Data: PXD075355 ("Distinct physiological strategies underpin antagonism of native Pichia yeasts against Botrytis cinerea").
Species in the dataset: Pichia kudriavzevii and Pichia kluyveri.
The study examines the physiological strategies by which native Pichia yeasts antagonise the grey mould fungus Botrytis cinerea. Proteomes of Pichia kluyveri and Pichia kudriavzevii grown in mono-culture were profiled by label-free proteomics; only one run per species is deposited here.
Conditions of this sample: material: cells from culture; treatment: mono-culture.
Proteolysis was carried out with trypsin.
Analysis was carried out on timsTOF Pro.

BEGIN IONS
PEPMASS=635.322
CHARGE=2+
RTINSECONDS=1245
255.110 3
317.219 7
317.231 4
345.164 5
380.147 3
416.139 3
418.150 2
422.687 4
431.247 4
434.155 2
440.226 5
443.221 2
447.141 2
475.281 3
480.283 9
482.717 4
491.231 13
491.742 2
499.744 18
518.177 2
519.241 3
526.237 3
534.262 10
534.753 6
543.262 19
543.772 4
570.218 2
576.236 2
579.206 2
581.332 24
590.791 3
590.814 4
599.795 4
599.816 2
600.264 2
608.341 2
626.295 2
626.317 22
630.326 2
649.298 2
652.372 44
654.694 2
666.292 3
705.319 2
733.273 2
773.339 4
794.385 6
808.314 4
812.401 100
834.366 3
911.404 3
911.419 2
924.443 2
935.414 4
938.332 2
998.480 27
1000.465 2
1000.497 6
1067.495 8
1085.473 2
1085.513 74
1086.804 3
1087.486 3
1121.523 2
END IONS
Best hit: ALSWC(+57.02)ATYGLK
Confidence: 0.99
Formula: C58H88N14O16S
Explained intensity: 72%
Backbone bonds with an ion: 7 of 10
Observed mass: 1268.629 Da
Order taken from the database: A1-L2, G9-K11
Fragment matches:
- 812.401: y(7)
- 1085.513: y(9)
- 652.372: y(6)
- 998.480: y(8)
- 581.332: y(5)
- 626.317: p-H2O++
- 543.262: y(9)++
- 499.744: y(8)++
- 491.231: y(8)-NH3++
- 480.283: y(4)
- 1067.495: y(9)-H2O
- 317.219: y(3)
- 794.385: y(7)-H2O
- 440.226: b(4)-H2O
- 935.414: b(8)-H2O
- 600.264: b(5)-H2O